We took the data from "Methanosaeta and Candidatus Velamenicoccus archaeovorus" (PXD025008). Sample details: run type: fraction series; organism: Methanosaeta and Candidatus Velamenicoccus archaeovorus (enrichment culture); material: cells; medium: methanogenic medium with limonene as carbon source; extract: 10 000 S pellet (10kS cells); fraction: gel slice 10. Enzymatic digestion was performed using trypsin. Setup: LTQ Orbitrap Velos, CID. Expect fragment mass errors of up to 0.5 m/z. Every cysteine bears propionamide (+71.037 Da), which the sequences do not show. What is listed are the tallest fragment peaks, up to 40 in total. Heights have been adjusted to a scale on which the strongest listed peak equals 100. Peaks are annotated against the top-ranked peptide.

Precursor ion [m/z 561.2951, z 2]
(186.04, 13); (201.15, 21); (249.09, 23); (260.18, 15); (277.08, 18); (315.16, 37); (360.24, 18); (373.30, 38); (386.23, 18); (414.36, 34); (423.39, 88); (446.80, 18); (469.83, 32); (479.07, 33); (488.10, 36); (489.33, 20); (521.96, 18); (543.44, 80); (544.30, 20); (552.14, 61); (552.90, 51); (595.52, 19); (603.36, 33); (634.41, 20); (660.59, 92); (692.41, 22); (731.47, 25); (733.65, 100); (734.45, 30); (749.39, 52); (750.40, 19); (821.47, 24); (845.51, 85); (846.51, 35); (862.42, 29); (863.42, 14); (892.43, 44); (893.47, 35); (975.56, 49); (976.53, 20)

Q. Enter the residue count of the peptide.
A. Peptide length = 9 residues.

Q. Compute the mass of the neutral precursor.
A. The calculation (m/z − 1.00728) × 2 returns 1120.576 Da.

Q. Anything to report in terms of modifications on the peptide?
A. No reportable modification.

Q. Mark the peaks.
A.
249.09  a2
260.18  y2
277.08  b2
373.30  y3
423.39  y7++
552.14  parent-H2O++
603.36  y5
634.41  b5
731.47  y6
749.39  b6
750.40  b6 iso1
845.51  y7
846.51  y7 iso1
862.42  b7
863.42  b7 iso1
975.56  b8
976.53  b8 iso1

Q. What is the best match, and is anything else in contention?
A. FENKDDILK
Probability: 99%

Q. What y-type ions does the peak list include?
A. y2, y3, y5, y6 and y7.

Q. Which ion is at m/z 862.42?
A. The m/z 862.42 peak is b7, meaning the first 7 residues (FENKDDI), charge 1+.

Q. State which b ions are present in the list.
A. b2, b5, b6, b7 and b8.

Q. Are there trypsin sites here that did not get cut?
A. 1 in total, after K4.